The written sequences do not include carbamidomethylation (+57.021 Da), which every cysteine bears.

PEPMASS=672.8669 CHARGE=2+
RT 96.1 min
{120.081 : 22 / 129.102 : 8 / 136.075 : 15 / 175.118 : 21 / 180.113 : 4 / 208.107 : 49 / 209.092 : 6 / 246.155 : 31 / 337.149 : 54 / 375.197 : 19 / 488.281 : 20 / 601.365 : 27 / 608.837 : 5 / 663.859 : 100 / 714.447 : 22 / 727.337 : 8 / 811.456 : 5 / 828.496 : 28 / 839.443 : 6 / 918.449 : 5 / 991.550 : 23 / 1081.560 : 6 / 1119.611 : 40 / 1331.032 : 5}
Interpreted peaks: {"175.118": "y1", "246.155": "y2", "375.197": "y3", "488.281": "y4", "601.365": "y5", "714.447": "y6", "828.496": "y7", "991.550": "y8", "1119.611": "y9", "608.837": "y10^2+", "811.456": "y7-17", "208.107": "b2-18", "209.092": "b2-17", "337.149": "b3-17", "727.337": "b6-17", "839.443": "b7-18", "1081.560": "b9-18", "663.859": "parent-18^2+", "136.075": "Y immonium"}
Sequence: QPQYNLLIEAR (near certain)
Chemical formula: C60H97N17O18; Explained intensity: 92%; Bond coverage: 10 of 10; Order taken from the database: none

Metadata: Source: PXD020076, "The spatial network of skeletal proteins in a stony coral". The sample was sourced from Stylophora pistillata. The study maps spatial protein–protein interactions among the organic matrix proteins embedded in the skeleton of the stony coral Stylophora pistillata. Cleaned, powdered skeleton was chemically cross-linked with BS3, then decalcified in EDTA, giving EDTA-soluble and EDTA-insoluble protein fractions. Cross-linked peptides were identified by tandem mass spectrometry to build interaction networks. The sample: material: skeleton (cleaned skeletal powder); treatment: BS3 cross-linking; extract: EDTA-soluble skeletal organic matrix. Digestion: trypsin. For these measurements the instrument was Q Exactive HF.